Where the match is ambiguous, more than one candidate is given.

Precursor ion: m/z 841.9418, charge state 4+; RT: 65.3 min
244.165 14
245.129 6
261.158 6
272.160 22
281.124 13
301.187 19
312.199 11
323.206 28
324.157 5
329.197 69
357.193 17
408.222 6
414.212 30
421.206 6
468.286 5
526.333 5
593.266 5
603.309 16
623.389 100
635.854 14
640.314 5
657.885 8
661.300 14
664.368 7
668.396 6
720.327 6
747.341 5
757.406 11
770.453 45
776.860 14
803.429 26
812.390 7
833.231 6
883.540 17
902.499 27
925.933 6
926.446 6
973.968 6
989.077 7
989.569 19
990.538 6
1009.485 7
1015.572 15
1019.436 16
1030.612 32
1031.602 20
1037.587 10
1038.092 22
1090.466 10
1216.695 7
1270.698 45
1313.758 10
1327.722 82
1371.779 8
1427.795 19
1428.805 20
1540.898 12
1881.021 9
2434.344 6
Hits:
1. TVAPSTC(cam)SKPTC(cam)PPPELLGGPSVFIFPPK(cm)PK - 0.35
2. another sequence or form - 0.65
Measured neutral mass: 3363.738 Da
What each peak is: 272.16 is b3, 1038.09 is y19^2+, 1428.81 is y13, 1031.60 is y8, 989.57 is y18^2+, 244.17 is y2, 657.89 is y11^2+, 1371.78 is y12

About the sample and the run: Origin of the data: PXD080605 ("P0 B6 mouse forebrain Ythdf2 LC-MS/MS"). Sample species: Mus musculus. The study identifies proteins that interact with the m6A reader Ythdf2 in newborn (P0) mouse forebrain, and asks how m6A loss changes these interactions. Forebrain lysates from Mettl14 Nestin-Cre conditional knockout and wild-type mice were immunoprecipitated with an anti-Ythdf2 antibody or with control IgG, and the bound proteins were analysed by LC-MS/MS. Sample conditions: strain: C57BL/6; material: forebrain; time: postnatal day 0; genotype: Mettl14 conditional knockout (Nestin-Cre); treatment: IgG control pull-down; extract: co-immunoprecipitation, in-gel digest. Cleaved with trypsin. Instrument used: Q Exactive Plus. Fragmentation used: HCD.